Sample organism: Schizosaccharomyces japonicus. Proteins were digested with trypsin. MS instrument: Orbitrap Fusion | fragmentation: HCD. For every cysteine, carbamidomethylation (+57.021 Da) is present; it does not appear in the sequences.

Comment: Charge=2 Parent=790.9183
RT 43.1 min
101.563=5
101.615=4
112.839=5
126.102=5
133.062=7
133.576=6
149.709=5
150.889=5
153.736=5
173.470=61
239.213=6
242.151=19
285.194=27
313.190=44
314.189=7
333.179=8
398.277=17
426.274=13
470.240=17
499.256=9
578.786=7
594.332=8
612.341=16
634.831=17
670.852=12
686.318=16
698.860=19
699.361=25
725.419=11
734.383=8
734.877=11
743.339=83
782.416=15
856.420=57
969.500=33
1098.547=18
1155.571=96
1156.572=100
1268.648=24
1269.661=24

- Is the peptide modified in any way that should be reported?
  None.

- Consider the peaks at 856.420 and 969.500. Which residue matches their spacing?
  Between the peaks lies a gap of 113.080, matching leucine or isoleucine (L/I), for which the residue mass is 113.084.

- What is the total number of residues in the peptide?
  Peptide length = 16 residues.

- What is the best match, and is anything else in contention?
  LAGAIGEILGSEHGEK, probability 99%

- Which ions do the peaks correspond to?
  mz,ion
242.151,b3
285.194,a4
313.190,b4
333.179,y3
398.277,a5
426.274,b5
470.240,y4
594.332,b7-H2O
612.341,b7
634.831,y12++
686.318,y6
698.860,y14++
699.361,y14++ isotope
725.419,b8
734.383,y15++
743.339,y7
782.416,parent-NH3++
856.420,y8
969.500,y9
1098.547,y10
1155.571,y11
1156.572,y11 isotope
1268.648,y12
1269.661,y12 isotope

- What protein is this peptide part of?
  Phosphotransferase (hxk1, B6K6J9), residues 431 to 446.

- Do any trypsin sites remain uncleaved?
  Count: 0.